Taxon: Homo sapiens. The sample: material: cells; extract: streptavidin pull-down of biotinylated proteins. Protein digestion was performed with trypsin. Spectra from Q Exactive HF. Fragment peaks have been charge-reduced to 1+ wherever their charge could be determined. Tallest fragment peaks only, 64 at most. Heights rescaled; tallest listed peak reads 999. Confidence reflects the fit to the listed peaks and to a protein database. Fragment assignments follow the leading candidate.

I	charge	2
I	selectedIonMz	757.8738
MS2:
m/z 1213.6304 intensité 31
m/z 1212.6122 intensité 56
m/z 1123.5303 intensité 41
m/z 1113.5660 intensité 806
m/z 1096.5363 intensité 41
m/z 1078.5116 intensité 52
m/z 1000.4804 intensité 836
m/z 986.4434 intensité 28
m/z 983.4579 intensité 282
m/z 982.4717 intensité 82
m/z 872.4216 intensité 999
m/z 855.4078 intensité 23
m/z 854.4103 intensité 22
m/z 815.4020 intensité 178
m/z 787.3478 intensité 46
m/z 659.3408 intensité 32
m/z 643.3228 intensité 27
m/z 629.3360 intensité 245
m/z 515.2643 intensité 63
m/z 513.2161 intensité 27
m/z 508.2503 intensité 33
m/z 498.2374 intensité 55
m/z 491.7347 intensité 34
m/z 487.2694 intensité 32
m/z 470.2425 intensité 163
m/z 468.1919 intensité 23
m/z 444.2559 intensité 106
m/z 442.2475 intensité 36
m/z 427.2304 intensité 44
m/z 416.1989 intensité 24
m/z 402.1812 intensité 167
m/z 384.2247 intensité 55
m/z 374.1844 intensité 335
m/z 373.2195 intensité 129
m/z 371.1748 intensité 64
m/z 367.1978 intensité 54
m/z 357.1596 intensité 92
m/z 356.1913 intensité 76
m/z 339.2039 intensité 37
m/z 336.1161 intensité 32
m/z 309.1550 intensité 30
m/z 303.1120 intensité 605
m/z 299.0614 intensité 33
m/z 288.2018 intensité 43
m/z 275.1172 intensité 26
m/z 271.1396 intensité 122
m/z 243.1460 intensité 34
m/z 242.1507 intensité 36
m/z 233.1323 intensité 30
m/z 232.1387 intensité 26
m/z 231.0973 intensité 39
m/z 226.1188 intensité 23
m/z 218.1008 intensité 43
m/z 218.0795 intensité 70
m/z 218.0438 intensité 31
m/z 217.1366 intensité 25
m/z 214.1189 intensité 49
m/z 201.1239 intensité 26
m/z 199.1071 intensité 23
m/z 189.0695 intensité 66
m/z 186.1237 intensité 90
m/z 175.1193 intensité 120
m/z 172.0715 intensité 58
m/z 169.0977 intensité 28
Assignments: 175.12 y1 | 373.22 y3 | 444.26 y4 | 629.34 y6 | 815.40 y8 | 872.42 y9 | 1000.48 y10 | 1113.57 y11 | 189.07 b2 | 303.11 b3 | 402.18 b4 | 515.26 b5 | 643.32 b6 | 356.19 y3-NH3 | 427.23 y4-NH3 | 854.41 y9-H2O | 982.47 y10-H2O | 983.46 y10-NH3 | 491.73 y10-H2O^2 | 1096.54 y11-NH3 | 498.24 b5-NH3 | 275.12 a3 | 374.18 a4 | 487.27 a5 | 169.10 int(AP) | 172.07 int(GN) | 186.12 int(NV-CO) | 199.11 int(PT) | 214.12 int(NV) | 242.15 int(LQ) | 271.14 int(GNV) | 384.22 int(GNVL) | 855.41 y9-H2O 13C
Best match: MGNVLQGGEGQAPTR (0.99)
Modified residues: none
Mass error: +1.5 ppm
Matched intensity: 82%
Backbone bonds with an ion: 10 of 14
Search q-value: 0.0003
Source protein: Acetyl-CoA acetyltransferase, mitochondrial (ACAT1, P24752)
Location: 91-105